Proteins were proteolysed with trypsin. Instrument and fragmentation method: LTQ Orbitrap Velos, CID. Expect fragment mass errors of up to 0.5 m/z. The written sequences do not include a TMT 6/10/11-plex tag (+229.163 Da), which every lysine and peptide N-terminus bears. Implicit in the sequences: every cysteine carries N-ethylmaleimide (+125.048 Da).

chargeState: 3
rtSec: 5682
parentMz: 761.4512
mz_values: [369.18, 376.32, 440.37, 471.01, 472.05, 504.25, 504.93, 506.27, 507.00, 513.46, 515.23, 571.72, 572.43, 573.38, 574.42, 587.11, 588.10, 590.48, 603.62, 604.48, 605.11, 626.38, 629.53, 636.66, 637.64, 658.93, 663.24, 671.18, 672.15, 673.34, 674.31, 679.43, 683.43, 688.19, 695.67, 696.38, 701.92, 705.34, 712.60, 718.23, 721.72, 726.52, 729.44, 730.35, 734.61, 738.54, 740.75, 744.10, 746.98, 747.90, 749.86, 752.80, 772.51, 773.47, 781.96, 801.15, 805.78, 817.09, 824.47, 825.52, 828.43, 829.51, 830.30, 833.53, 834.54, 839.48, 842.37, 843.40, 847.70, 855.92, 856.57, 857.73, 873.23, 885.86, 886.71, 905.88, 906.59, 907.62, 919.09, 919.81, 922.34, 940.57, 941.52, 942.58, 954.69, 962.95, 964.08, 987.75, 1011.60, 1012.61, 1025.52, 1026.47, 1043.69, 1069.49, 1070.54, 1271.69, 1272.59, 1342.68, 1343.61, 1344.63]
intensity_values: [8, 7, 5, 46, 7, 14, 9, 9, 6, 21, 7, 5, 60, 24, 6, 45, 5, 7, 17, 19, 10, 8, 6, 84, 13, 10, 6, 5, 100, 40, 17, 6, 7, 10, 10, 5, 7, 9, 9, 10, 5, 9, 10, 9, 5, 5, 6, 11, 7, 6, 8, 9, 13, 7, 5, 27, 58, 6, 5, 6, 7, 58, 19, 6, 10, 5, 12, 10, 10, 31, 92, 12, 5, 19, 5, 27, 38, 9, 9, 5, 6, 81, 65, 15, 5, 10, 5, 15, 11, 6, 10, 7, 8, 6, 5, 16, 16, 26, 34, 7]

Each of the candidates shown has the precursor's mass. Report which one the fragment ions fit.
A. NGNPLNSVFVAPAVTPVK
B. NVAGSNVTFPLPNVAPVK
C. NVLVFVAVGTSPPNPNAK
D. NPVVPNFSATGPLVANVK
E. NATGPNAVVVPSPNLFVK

The answer is NGNPLNSVFVAPAVTPVK, option A. Number of matched b and y ions: 16 for A, 5 for B, 3 for C, 4 for D and 5 for E.

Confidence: 99%
Peak annotations: 376.32 -> y1 +K; 572.43 -> y3 +PV; 772.51 -> y5 +VT; 940.57 -> y7 +PA; 471.01 -> y7++; 1011.60 -> y8 +A; 506.27 -> y8++; 629.53 -> y10++ +FV; 515.23 -> b3 +NGN; 839.48 -> b6 +PLN; 1025.52 -> b8 +SV; 587.11 -> b9++ +F; 1271.69 -> b10 +V; 636.66 -> b10++; 1342.68 -> b11 +A; 672.15 -> b11++; 805.78 -> b14++ +PAV; 855.92 -> b15++ +T; 825.52 -> y6-H2O; 573.38 -> y3 iso1; 773.47 -> y5 iso1; 1012.61 -> y8 iso1; 1026.47 -> b8 iso1; 1272.59 -> b10 iso1